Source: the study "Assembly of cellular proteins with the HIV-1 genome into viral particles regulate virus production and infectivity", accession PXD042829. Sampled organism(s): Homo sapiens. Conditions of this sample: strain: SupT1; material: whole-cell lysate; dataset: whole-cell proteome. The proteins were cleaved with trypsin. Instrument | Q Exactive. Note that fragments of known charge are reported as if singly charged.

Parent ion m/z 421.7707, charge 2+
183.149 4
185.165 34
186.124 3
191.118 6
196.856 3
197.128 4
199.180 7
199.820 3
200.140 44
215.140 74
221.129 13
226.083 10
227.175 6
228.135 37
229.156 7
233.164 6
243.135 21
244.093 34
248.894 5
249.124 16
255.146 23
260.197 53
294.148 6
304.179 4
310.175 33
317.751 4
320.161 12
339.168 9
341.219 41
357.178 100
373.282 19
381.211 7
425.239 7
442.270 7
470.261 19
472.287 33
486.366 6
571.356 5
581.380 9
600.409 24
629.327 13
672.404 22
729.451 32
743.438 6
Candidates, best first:
#1 LENLIIK [0.50]
#2 LENIILK [0.45]
The I/L forms fit the peaks equally well.
Neutral mass: 841.527 Da
Peaks accounted for, assuming the first:
internal LI-CO	199.180
internal NL-CO	200.140
a2	215.140
internal EN-H2O	226.083
internal LI	227.175
internal NL	228.135
b2	243.135
internal EN	244.093
y2	260.197
b3-H2O	339.168
internal NLI	341.219
b3	357.178
y3	373.282
a4	442.270
b4	470.261
y4	486.366
y5	600.409
y6	729.451